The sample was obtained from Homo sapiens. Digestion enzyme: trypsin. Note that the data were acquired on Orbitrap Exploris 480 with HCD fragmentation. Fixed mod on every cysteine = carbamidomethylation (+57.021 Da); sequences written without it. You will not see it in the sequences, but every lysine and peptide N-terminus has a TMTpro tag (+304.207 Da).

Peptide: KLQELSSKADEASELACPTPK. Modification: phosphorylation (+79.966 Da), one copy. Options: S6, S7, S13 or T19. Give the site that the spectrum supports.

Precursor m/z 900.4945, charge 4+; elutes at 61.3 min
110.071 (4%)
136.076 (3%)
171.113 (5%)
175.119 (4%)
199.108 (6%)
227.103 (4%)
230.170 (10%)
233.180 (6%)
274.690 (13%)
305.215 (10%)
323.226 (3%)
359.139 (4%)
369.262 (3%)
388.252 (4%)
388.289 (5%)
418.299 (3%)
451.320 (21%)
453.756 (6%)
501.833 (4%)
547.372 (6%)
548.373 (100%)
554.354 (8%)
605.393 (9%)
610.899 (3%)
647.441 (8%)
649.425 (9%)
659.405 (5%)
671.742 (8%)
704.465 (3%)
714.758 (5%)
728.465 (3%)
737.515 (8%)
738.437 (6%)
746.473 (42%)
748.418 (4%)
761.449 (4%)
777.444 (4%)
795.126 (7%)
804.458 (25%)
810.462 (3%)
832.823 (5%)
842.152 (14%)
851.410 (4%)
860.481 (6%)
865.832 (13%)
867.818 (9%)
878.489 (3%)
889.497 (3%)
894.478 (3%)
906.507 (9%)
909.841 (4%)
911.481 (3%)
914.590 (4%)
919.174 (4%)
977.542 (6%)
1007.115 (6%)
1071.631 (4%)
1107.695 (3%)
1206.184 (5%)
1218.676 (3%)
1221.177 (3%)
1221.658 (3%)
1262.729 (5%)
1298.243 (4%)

The evidence from b10+++ at 671.742, b12+++ at 738.437 and b10++ at 1007.115 fits S13 and not S7. The ions y3+ at 649.425, y4+ at 746.473 and y5+ at 906.507 fit S13 and not T19. The modification must be on S13, not on S6, to fit b10+++ at 671.742, b12+++ at 738.437 and b10++ at 1007.115. The peptide is KLQELSSKADEAS(+79.97)ELACPTPK; the site is S13.

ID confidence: highly likely
Identified fragments: y2+ = 548.373, y4+ = 746.473, y1+ = 451.320, y2++ = 274.690, cleaved tag = 305.215, y5+ = 906.507, y3+ = 649.425, b10+++ = 671.742, b1+ = 737.515, b4++ = 554.354, PT internal = 199.108, b10++ = 1007.115, y6+ = 977.542, b12+++ = 738.437, y5++ = 453.756, b15-H3PO4++ = 1262.729, b14-H3PO4++ = 1206.184, b11+++ = 714.758, PT-CO internal = 171.113, b16-H3PO4++ = 1298.243, b11++ = 1071.631, KADE internal = 748.418, CPT internal = 359.139, b1++ = 369.262, b5++ = 610.899, y4-H2O+ = 728.465, b4+ = 1107.695